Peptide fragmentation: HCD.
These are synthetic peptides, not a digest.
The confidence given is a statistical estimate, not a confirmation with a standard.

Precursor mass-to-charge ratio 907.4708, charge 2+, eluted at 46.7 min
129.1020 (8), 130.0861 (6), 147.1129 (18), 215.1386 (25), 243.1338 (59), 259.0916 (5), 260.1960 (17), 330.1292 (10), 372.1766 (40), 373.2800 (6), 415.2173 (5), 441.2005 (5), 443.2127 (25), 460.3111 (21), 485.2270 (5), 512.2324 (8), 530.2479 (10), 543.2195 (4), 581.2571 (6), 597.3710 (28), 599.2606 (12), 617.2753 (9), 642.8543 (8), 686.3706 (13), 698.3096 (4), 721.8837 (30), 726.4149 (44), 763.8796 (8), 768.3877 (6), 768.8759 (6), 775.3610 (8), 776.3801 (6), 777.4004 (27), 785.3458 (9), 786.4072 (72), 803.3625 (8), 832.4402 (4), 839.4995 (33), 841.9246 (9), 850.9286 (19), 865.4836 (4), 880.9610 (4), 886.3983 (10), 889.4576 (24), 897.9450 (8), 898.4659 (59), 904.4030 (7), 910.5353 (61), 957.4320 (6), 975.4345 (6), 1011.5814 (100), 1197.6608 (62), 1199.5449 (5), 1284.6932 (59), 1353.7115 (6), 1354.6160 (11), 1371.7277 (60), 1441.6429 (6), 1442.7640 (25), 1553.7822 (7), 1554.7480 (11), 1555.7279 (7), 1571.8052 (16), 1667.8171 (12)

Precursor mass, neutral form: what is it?
The calculation (m/z − 1.00728) × 2 returns 1812.927 Da.

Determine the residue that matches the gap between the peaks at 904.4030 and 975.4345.
Measured gap 71.0315 versus residue mass 71.0371: a match to alanine (A).

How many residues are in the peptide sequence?
16 residues in total.

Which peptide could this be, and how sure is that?
LEEASSWTAIEHSLLK
Certainty: 99%

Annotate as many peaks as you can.
y1 147.1129
y2 260.1960
y3 373.2800
y4 460.3111
y5 597.3710
y6 726.4149
y7 839.4995
y8 910.5353
y9 1011.5814
y10 1197.6608
y11 1284.6932
y11++ 642.8543
y12 1371.7277
y12++ 686.3706
y13 1442.7640
y13++ 721.8837
y14 1571.8052
y14++ 786.4072
y15++ 850.9286
b2 243.1338
b3 372.1766
b4 443.2127
b5 530.2479
b6 617.2753
b7 803.3625
b8 904.4030
b9 975.4345
b12 1354.6160
b14 1554.7480
b15 1667.8171
y1-H2O 129.1020
y1-NH3 130.0861
y12-H2O 1353.7115
y14-H2O 1553.7822
y14-H2O++ 777.4004
y15-H2O++ 841.9246
b5-H2O 512.2324
b6-H2O 599.2606
b7-H2O 785.3458
b8-H2O 886.3983
b9-H2O 957.4320
b11-H2O 1199.5449
b14-H2O++ 768.8759
a2 215.1386
a4 415.2173
a7 775.3610
parent-H2O++ 898.4659
int EE 259.0916
int EEA 330.1292

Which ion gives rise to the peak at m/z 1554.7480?
mz=1554.7480; ion=b14; description=the first 14 residues (LEEASSWTAIEHSL), charge 1+

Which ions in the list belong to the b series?
b2, b3, b4, b5, b6, b7, b8, b9, b12, b14 and b15.

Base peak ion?
Ion: y9. m/z: 1011.5814. Corresponds to the last 9 residues (TAIEHSLLK), charge 1+.